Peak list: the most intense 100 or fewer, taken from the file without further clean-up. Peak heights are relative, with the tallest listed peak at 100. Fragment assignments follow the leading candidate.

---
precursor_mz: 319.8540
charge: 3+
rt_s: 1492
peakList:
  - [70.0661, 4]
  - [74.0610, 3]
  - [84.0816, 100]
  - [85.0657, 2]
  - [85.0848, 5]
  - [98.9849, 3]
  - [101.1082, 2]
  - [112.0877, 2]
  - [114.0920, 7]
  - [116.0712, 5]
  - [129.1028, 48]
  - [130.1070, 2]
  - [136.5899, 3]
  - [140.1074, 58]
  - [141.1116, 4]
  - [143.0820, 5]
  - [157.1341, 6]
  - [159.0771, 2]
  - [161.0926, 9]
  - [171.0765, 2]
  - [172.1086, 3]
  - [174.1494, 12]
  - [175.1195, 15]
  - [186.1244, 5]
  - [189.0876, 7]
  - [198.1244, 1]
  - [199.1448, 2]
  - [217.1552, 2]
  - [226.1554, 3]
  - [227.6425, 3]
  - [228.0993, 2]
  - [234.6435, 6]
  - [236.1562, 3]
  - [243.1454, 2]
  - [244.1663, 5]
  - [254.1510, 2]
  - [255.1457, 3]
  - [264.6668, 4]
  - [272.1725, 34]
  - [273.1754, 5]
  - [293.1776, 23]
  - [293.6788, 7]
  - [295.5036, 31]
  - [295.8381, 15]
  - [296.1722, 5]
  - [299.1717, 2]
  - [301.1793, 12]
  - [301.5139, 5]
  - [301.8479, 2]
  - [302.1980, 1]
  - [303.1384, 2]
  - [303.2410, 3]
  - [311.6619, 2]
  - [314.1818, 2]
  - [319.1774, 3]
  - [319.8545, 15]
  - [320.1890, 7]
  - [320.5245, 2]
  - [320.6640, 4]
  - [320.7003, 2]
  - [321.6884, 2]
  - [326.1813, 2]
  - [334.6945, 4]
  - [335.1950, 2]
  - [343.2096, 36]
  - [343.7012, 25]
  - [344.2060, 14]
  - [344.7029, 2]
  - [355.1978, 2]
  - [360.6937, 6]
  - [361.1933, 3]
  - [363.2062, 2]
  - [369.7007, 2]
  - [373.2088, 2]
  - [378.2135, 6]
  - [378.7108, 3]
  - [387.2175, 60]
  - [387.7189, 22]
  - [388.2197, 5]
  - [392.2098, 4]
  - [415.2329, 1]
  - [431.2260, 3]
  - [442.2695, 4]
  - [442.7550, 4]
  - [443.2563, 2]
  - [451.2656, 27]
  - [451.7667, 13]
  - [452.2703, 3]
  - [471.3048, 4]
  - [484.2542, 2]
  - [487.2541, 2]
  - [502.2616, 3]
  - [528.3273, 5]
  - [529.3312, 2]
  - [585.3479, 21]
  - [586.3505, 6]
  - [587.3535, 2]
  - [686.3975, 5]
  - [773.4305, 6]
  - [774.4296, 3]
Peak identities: y1 at 175.1195; y2 at 272.1725; y2^2 at 136.5899; y3 at 343.2096; y3^2 at 172.1086; y4 at 471.3048; y4^2 at 236.1562; y5 at 528.3273; y5^2 at 264.6668; y6 at 585.3479; y6^2 at 293.1776; y7 at 686.3975; y8 at 773.4305; y8^2 at 387.2175; b3 at 373.2088; b5 at 487.2541; y2-NH3 at 255.1457; y3-NH3 at 326.1813; y4-NH3^2 at 227.6425; y8-H2O^2 at 378.2135; b2-H2O at 254.1510; b3-H2O at 355.1978; b6-H2O^2 at 299.1717; b7-H2O^2 at 334.6945; a1 at 157.1341; a2 at 244.1663; parent-NH3^3 at 314.1818; parent^3 at 319.8545; int(TG) at 159.0771; int(ST-CO) at 161.0926; int(ST-H2O) at 171.0765; int(GK) at 186.1244; int(ST) at 189.0876; int(GGK) at 243.1454; Imm-P at 70.0661; Imm-T at 74.0610; Imm-K-NH3 at 84.0816; Imm-K at 101.1082; Imm-R-NH3 at 112.0877; Imm-K-NH3 13C at 85.0848; y2 13C at 273.1754; y6^2 13C at 293.6788; parent^3 13C at 320.1890; parent^3 13C2 at 320.5245; b7-H2O^2 13C at 335.1950; y8^2 13C at 387.7189; y8^2 13C2 at 388.2197; y5 13C at 529.3312; y6 13C at 586.3505; y6 13C2 at 587.3535; y8 13C at 774.4296
Peptide candidates:
#1 K[+56.0262]STGGKAPR - 60%
#2 [+56.0262]-KSTGGKAPR - 25%
Positional isomers that this scan does not fully resolve.

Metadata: The specimen is from Homo sapiens. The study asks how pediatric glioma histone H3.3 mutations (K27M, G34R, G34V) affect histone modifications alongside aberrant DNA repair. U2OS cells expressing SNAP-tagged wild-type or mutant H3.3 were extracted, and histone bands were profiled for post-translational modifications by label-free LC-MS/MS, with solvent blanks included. The sample was digested using trypsin. Instrument used: Q Exactive HF. Fragmentation used: HCD.